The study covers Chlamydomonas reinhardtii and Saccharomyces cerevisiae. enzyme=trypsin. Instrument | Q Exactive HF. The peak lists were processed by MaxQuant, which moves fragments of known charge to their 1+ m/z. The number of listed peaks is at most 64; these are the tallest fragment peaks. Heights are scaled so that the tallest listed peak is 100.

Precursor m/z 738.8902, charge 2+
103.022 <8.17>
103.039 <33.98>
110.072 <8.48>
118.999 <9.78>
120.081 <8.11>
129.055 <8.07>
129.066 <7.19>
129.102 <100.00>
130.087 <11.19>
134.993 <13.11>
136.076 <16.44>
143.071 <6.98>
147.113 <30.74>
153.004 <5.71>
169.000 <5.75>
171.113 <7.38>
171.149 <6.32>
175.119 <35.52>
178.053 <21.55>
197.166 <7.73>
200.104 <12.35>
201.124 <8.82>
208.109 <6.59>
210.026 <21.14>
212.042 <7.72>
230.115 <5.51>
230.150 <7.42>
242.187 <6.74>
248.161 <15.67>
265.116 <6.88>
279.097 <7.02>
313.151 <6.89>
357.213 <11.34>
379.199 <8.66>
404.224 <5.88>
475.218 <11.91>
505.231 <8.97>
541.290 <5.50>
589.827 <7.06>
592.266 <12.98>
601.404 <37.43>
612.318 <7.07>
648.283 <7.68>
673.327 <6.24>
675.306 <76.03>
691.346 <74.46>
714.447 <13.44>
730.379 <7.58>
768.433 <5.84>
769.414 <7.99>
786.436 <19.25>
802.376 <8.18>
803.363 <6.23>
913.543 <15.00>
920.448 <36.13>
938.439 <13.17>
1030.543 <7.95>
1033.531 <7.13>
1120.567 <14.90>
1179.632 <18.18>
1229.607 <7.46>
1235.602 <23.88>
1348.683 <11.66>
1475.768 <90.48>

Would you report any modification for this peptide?
No, there is none to report.

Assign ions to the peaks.
129.102 [y1-18], 691.346 [y6], 920.448 [y8], 147.113 [y1], 1235.602 [y11], 786.436 [b7], 248.161 [y2], 1120.567 [y10], 1348.683 [y12], 357.213 [b3], 130.087 [y1-17], 379.199 [y3], 802.376 [y7-17], 769.414 [b7-17], 730.379 [p-17^2], 1229.607 [b11], 230.150 [y2-18], 1033.531 [y9], 313.151 [int QPS], 242.187 [b2], 673.327 [y6-18], 768.433 [b7-18], 541.290 [b10-17^2]

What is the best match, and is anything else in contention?
KLDSLTQPSQMTK
Estimated confidence: 99%

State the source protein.
DNA-directed RNA polymerase I subunit RPA49 (RPA49, Q01080, Saccharomyces cerevisiae), residues 246 to 258.